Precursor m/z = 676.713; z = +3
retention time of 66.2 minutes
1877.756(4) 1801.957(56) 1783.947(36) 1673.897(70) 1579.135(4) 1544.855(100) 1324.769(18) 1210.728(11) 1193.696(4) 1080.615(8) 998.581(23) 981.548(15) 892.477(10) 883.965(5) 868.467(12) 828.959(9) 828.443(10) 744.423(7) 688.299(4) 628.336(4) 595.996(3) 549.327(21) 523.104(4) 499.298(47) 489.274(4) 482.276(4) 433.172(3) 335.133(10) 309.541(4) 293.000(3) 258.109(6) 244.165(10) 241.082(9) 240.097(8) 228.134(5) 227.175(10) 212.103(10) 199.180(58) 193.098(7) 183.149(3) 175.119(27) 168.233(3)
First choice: LIQEGYNIVLTREPGGIR [0.99]
PTMs: none; Chemical formula: C90H150N26O27; Share of listed intensity explained: 88%; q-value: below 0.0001; Protein's organism: Priestia megaterium; Measured neutral mass: 2027.117 Da; Residues the ladder does not order: L10-R12, P14-I17
Assigned peaks:
175.119: y1
499.298: y5
628.336: y6
998.581: y9
549.327: y10²⁺
1210.728: y11
1324.769: y12
744.423: y13²⁺
1544.855: y14
1673.897: y15
1801.957: y16
227.175: b2
482.276: y5-NH3
868.467: y8-NH3
981.548: y9-NH3
1080.615: y10-NH3
1193.696: y11-NH3
828.443: y15-H2O²⁺
1783.947: y16-H2O
892.477: y16-H2O²⁺
199.180: a2
212.103: PGG internal
228.134: NI internal
240.097: QE-H2O internal
258.109: QE internal
335.133: GYN internal

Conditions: Organism of origin: Priestia megaterium NBRC 15308 = ATCC 14581. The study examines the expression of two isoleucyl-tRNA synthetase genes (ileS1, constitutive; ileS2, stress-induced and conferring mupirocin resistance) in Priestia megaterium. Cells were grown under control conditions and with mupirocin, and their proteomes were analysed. Recorded for this sample: strain: NBRC 15308 (ATCC 14581). Peptides were produced with trypsin as the protease. Analysis was carried out on Q Exactive.